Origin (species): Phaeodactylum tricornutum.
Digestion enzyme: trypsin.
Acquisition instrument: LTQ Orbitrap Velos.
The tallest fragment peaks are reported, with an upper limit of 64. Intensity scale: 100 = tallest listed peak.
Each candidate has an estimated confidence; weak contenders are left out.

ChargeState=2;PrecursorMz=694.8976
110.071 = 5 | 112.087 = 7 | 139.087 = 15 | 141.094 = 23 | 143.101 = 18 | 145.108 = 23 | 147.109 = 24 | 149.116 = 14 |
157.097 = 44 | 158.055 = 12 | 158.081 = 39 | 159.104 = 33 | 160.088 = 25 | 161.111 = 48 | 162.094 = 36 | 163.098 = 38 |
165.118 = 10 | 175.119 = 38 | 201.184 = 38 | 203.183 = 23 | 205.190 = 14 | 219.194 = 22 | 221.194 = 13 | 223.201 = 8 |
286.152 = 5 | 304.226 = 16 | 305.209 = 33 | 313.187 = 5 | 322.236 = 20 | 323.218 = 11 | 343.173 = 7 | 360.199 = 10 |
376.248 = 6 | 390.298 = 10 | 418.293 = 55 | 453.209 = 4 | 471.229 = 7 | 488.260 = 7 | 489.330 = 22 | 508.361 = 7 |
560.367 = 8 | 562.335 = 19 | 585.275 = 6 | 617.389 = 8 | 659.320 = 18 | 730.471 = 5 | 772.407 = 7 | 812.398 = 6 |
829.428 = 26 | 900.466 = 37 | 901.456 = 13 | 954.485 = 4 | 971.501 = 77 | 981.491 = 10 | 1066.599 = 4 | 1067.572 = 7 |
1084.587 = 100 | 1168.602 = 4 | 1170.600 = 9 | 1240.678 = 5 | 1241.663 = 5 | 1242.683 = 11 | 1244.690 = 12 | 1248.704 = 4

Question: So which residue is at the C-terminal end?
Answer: Arginine [R].

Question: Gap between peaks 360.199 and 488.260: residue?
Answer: With a residue mass of 128.059, glutamine (Q) matches the gap of 128.061.

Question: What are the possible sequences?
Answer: [+304.2054]-LAAGLGNQGGAR
Conf.: confident, 99%
Alternative assignments: nothing close

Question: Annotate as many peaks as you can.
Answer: 175.12 = y1 | 360.20 = y4 | 488.26 = y5 | 659.32 = y7 | 772.41 = y8 | 829.43 = y9 | 900.47 = y10 | 971.50 = y11 | 418.29 = b1 | 489.33 = b2 | 560.37 = b3 | 617.39 = b4 | 730.47 = b5 | 286.15 = y3-NH3 | 343.17 = y4-NH3 | 471.23 = y5-NH3 | 585.28 = y6-NH3 | 812.40 = y9-NH3 | 954.49 = y11-NH3 | 390.30 = a1 | 313.19 = AAGL internal | 112.09 = imm(R-NH3)

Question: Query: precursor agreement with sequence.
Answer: The calculated m/z comes out at 694.8992, for an error of -2.3 ppm.

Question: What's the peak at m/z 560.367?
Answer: m/z 560.367 represents b3, namely the first 3 residues (LAA), charge 1+.